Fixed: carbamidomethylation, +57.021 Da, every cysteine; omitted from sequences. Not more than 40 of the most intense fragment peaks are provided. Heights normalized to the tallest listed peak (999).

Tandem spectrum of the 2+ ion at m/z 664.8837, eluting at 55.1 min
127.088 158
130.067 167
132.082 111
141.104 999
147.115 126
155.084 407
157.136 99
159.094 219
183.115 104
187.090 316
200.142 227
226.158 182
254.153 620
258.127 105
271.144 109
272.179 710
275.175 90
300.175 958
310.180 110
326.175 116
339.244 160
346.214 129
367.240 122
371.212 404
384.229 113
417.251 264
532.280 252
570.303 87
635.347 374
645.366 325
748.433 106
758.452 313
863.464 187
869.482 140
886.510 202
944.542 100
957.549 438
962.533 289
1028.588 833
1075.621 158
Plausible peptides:
#1 GPVIVDIPIDYK (confidence 99%)
Chemical formula: C63H101N13O18 | Monoisotopic mass: 1327.7388 Da | Precursor mass error: +10.6 ppm | Source protein: Acetolactate synthase AlsS (alsS, A0AAW9KDF4) | Residues: 528-539 | Species: Carnobacterium maltaromaticum | Residues the ladder does not order: G1-P2, P8-D10
Ions assigned: [(127.088, "a(2)"), (147.115, "y(1)"), (155.084, "b(2)"), (226.158, "a(3)"), (254.153, "b(3)"), (310.180, "y(2)"), (326.175, "int. DIP"), (339.244, "a(4)"), (367.240, "b(4)"), (635.347, "y(5)"), (748.433, "y(6)"), (863.464, "y(7)"), (962.533, "y(8)"), (1075.621, "y(9)")]

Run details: Conditions of this sample: material: bacterial cells; medium: meat simulation medium; time: exponential growth phase. enzyme=trypsin. Instrument = Q Exactive HF-X; fragmentation = HCD.